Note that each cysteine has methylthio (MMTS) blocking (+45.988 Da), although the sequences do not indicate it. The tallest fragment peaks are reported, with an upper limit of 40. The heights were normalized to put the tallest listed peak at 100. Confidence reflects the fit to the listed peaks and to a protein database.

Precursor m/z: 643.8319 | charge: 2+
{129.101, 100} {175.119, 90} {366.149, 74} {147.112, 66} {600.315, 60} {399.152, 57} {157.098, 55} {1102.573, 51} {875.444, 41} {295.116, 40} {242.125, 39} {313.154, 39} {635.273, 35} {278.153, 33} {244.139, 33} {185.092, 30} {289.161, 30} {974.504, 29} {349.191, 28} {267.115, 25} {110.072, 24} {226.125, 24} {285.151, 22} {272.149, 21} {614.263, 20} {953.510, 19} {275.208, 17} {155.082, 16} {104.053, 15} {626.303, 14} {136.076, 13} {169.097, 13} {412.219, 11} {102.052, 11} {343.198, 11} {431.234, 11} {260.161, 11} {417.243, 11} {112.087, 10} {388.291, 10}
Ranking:
1) SPGAVNDEELKK [high]
PTMs: none | Monoisotopic mass: 1285.6514 Da | Precursor mass error: -1.7 ppm | Bond coverage: 7 of 11 | From protein: Coiled-coil-helix-coiled-coil-helix domain containing 3 (CHCHD3, A0A8V0XGC0) | Position in protein: 52-63 | Neutral mass: 1285.649 Da | Order not shown by the fragments: G3-A4, N6-E9
Fragment annotation: 129.10 [y1-H2O], 147.11 [y1], 600.32 [y11++], 157.10 [a2], 1102.57 [y10], 875.44 [y7], 313.15 [b4], 185.09 [b2], 974.50 [y8], 275.21 [y2], 412.22 [b5], 388.29 [y3]

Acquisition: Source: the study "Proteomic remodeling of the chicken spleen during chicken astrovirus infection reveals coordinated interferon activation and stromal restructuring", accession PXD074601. Taxonomy: Gallus gallus. Sample details: strain: specific-pathogen-free White Leghorn; material: spleen; time: 4 days post-infection. The proteins were cleaved with trypsin. Acquired on Q Exactive.